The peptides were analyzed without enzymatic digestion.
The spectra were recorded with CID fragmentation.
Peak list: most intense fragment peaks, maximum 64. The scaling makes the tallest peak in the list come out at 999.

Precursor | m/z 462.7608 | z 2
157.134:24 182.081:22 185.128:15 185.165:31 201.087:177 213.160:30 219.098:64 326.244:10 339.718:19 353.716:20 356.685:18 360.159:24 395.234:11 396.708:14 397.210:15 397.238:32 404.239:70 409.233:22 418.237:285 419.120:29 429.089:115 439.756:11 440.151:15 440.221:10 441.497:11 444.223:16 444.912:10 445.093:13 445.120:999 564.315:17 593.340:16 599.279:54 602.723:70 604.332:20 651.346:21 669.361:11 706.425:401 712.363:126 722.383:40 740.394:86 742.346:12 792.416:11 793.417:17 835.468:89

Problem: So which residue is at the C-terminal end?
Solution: A (alanine).

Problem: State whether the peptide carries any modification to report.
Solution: No, none.

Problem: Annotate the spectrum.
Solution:
- y2, 219.098
- y6, 669.361
- y7, 740.394
- b2, 185.128
- b6, 593.340
- b7, 706.425
- b7++, 353.716
- b8, 835.468
- b8++, 418.237
- y2-H2O, 201.087
- y5-H2O, 564.315
- y6-H2O, 651.346
- y7-H2O, 722.383
- b8-H2O++, 409.233
- a2, 157.134

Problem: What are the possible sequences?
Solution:
1. ALASHLIEA (confidence 0.99)

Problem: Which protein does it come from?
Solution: EH domain-containing protein 2 (EHD2, Q9NZN4), residues 507 to 515.